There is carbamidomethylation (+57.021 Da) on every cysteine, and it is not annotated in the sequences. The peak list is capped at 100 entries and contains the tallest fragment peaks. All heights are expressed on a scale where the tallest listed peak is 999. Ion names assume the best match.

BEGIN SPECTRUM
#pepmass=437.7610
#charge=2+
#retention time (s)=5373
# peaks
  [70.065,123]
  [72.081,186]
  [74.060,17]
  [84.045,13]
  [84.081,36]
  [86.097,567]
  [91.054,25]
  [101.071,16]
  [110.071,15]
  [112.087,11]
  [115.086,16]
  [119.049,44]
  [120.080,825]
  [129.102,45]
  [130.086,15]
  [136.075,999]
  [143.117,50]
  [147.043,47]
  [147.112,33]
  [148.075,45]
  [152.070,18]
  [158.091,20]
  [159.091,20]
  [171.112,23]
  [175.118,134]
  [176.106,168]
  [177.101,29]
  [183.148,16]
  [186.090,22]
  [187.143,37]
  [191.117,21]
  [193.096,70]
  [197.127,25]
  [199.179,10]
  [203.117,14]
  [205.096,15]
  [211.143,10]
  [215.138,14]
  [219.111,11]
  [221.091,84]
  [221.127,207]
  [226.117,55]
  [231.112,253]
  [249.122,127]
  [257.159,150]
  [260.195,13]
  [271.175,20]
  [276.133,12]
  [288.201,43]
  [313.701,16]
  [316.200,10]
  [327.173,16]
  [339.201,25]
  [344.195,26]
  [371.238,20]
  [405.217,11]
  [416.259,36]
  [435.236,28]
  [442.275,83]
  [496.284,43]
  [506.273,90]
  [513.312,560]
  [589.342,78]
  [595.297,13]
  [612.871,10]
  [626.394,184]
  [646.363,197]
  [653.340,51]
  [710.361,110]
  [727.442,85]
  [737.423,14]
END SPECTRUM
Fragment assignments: {"70.07": "imm(P)", "74.06": "imm(T)", "84.05": "imm(Q-NH3)", "86.10": "imm(L/I)", "101.07": "imm(Q)", "112.09": "imm(R-NH3)", "120.08": "imm(F)", "158.09": "y1-NH3", "175.12": "y1", "183.15": "int. LP-CO", "187.14": "int. TL-CO", "197.13": "int. TL-H2O", "211.14": "int. LP", "215.14": "int. TL", "221.13": "a2", "226.12": "int. PQ", "231.11": "b2-H2O", "249.12": "b2", "257.16": "y4^2", "271.18": "y2-NH3", "288.20": "y2", "313.70": "y5^2", "339.20": "int. LPQ", "344.20": "b3-H2O", "416.26": "y3", "496.28": "y4-NH3", "513.31": "y4", "626.39": "y5", "727.44": "y6"}
Proposed sequence: FTLPQLR
How sure: high
Also possible: none
Mods: none
Theoretical neutral mass: 873.5072 Da
Error: +0.2 ppm
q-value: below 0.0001
Protein's organism: Sparus aurata
Observed mass: 873.507 Da

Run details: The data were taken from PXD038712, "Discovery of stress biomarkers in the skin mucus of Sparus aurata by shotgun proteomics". The sample was obtained from Sparus aurata. Conditions of this sample: material: skin mucus; treatment: repeated net-handling. Digest: trypsin. Data were collected on Q Exactive.